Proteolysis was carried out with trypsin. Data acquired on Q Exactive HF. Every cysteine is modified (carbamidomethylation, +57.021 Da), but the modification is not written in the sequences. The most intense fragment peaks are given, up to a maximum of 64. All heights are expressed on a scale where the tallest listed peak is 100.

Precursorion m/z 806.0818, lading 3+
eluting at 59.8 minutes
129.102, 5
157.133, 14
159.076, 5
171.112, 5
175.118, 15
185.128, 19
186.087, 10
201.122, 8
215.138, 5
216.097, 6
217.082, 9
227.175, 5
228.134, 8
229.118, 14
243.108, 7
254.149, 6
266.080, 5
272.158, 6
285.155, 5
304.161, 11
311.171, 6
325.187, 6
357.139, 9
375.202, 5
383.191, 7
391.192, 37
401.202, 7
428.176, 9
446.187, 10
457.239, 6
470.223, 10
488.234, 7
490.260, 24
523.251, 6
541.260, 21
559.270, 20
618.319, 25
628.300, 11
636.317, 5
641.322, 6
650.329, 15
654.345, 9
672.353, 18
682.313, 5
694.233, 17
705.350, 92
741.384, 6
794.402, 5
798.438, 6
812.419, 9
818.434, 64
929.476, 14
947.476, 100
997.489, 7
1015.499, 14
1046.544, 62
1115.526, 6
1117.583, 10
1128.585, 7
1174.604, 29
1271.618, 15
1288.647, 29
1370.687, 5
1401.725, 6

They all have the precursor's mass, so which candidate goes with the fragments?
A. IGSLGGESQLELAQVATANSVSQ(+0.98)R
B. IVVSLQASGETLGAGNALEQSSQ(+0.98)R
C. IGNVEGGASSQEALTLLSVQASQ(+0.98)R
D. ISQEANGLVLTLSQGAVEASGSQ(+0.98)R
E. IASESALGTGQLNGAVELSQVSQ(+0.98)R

E
Ion matches (b and y): 5 for A, 3 for B, 5 for C, 4 for D and 23 for E.

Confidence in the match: 99%
Peak assignments:
157.133 a2+
159.076 AS internal
171.112 LG internal
175.118 y1+
185.128 b2+
186.087 GQ internal
201.122 LS internal
216.097 SQ internal
217.082 SE internal
228.134 LN internal
229.118 VE internal
243.108 NGA internal
254.149 b3-H2O+
272.158 b3+
285.155 LNG internal
304.161 y2+
383.191 b4-H2O+
391.192 y3+
401.202 b4+
470.223 b5-H2O+
488.234 b5+
490.260 y4+
541.260 b6-H2O+
559.270 b6+
618.319 y5+
636.317 y12-NH3++
654.345 b7-H2O+
672.353 b7+
705.350 y6+
812.419 b9-H2O+
818.434 y7+
929.476 y18++
947.476 y8+
997.489 b11-H2O+
1015.499 b11+
1046.544 y9+
1117.583 y10+
1128.585 b12+
1174.604 y11+
1271.618 y12-NH3+
1288.647 y12+
1370.687 b15+
1401.725 y13+